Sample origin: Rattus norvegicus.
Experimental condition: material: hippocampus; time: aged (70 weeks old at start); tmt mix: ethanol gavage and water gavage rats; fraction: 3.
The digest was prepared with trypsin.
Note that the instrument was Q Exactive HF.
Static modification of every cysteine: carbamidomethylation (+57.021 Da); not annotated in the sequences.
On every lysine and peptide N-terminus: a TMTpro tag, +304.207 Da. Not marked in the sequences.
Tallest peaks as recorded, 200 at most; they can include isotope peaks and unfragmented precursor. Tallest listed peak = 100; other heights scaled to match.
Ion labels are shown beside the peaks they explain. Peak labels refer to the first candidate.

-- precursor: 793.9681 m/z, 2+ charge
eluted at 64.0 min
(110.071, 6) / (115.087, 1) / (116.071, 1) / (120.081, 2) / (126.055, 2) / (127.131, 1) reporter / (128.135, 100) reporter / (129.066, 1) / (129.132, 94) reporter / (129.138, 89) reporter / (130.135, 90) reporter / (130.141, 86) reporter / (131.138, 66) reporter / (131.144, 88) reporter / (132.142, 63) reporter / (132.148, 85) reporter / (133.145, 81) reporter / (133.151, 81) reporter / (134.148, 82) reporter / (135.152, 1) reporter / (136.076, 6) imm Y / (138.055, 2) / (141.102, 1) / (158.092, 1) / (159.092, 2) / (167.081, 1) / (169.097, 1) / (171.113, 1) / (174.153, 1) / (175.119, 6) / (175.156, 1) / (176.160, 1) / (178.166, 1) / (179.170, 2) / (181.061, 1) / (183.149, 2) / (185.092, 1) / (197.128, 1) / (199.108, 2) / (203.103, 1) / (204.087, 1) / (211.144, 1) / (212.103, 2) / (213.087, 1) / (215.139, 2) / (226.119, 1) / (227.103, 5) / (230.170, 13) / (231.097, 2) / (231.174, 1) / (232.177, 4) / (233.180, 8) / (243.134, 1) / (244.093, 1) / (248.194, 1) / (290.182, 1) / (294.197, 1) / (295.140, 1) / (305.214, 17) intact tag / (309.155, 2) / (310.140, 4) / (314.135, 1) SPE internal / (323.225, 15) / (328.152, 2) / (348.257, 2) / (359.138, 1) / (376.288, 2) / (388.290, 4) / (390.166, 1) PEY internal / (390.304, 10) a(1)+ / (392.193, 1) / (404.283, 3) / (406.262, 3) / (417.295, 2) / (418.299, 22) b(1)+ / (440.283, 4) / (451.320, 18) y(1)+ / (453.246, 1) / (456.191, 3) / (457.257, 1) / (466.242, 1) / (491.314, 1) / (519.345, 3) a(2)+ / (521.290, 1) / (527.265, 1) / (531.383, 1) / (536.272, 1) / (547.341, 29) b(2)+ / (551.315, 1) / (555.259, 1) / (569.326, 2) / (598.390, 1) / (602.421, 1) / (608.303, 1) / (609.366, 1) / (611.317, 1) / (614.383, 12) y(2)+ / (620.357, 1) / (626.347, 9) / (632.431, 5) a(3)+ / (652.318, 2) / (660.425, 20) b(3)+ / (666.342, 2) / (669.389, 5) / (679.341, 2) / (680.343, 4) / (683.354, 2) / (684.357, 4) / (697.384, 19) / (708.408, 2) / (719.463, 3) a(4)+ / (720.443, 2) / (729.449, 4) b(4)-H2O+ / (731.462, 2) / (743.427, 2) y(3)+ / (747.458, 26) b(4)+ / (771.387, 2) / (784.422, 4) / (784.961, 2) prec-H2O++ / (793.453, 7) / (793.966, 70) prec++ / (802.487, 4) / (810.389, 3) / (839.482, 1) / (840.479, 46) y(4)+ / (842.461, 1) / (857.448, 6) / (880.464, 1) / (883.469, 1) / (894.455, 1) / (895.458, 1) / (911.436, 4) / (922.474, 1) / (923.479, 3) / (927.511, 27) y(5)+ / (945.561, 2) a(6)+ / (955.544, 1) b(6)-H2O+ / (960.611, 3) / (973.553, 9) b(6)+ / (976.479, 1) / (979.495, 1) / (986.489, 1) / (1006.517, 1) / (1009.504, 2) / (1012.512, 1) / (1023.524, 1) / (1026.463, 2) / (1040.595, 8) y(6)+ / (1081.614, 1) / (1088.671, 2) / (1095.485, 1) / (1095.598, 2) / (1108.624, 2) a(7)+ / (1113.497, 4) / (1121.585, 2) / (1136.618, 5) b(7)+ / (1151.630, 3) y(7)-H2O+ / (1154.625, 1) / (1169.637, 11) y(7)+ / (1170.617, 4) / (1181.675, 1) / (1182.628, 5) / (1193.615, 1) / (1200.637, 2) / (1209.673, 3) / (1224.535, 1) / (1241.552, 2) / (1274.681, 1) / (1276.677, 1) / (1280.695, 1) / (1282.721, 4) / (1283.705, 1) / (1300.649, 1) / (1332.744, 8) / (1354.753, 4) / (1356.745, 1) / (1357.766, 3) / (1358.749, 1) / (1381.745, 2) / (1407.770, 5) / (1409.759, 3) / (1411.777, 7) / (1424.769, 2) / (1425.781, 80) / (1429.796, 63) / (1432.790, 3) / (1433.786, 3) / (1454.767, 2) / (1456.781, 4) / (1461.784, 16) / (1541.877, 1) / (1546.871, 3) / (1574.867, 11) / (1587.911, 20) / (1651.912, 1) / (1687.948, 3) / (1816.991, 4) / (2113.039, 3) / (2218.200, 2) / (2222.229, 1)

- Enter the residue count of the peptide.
  8 residues.

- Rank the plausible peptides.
  IEISPEYK
Certainty: 99%
Probably mixed in: LLAEPAGSLAGER/2 at m/z 794.46, with y(1)+ 175.119, b(2)+ 531.383, b(3)+ 602.421, b(4)+ 731.462, y(9)+ 857.448, y(10)+ 986.489, y(12)+ 1170.617